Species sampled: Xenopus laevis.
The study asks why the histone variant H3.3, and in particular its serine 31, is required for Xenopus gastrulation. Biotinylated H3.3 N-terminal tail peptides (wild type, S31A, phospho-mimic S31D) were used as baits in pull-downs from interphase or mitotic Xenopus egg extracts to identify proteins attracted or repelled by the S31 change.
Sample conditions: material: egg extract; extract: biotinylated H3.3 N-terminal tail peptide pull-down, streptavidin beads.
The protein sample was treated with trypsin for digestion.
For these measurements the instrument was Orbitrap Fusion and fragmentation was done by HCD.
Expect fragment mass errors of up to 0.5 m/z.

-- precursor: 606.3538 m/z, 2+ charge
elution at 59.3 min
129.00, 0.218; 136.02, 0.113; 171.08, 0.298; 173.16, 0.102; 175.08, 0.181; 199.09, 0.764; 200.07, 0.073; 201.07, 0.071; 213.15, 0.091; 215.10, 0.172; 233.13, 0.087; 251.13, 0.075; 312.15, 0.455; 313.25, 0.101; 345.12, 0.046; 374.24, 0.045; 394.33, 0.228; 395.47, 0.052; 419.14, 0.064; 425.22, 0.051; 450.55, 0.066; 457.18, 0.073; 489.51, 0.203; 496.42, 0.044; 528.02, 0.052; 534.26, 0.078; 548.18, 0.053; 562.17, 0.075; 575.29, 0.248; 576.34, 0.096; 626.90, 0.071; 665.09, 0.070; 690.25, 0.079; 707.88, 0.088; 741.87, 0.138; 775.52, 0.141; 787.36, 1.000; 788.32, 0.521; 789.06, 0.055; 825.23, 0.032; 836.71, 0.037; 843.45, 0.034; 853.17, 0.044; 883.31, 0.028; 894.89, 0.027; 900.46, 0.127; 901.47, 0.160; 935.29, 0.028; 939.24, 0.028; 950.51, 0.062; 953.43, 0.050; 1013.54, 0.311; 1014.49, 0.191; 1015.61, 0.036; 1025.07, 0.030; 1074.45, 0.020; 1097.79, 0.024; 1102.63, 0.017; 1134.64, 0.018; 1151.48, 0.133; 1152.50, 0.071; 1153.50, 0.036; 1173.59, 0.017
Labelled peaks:
- 175.08: y1 +R
- 575.29: y5
- 690.25: y6 +D
- 787.36: y7 +P
- 394.33: y7++
- 900.46: y8 +L
- 1013.54: y9 +L
- 199.09: b2 +VV
- 312.15: b3 +L
- 425.22: b4 +L
- 171.08: a2
- 576.34: y5 isotope
- 788.32: y7 isotope
- 1014.49: y9 isotope
First choice: VVLLPDSALER [near certain]
Modified residues: none | Calculated monoisotopic mass: 1210.6921 Da | Cleavages seen: 6 of 10 | Organism: Xenopus laevis | Observed mass: 1210.693 Da | Residues whose order the peaks leave open: S7-E10